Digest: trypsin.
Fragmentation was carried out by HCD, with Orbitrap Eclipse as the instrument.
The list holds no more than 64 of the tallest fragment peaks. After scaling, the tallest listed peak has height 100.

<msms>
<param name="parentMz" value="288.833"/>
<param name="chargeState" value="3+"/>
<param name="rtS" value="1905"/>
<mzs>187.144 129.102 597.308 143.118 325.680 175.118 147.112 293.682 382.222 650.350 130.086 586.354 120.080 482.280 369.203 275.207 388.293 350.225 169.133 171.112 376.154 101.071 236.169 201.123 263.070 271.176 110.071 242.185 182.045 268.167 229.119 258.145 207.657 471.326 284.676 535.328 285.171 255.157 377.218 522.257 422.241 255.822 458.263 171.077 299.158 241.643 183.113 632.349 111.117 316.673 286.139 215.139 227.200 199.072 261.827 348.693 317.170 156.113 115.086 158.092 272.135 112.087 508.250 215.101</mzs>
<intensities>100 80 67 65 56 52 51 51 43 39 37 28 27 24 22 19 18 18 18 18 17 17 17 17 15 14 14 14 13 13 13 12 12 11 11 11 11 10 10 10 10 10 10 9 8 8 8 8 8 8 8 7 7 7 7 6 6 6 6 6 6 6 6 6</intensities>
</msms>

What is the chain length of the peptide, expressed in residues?
7 residues long.

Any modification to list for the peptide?
Yes, report oxidation on M4.

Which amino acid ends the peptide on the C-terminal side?
Lysine (K).

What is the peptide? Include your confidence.
TLDM[+15.9949]IKK (confidence 0.99)

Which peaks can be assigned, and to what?
y1-H2O 129.102, y1-NH3 130.086, y1 147.112, a2 187.144, b2 215.139, y4-CH4SO^2+ 236.169, y4^2+ 268.167, y2 275.207, y5-CH4SO^2+ 293.682, y5-H2O^2+ 316.673, y5-NH3^2+ 317.170, y5^2+ 325.680, y6-CH4SO^2+ 350.225, int LDM[+15.9949] 376.154, y6^2+ 382.222, y3 388.293, y4-CH4SO 471.326, y4 535.328, y5-CH4SO 586.354, y5 650.350

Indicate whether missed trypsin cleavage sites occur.
1 found, after K6.

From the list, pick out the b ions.
b2.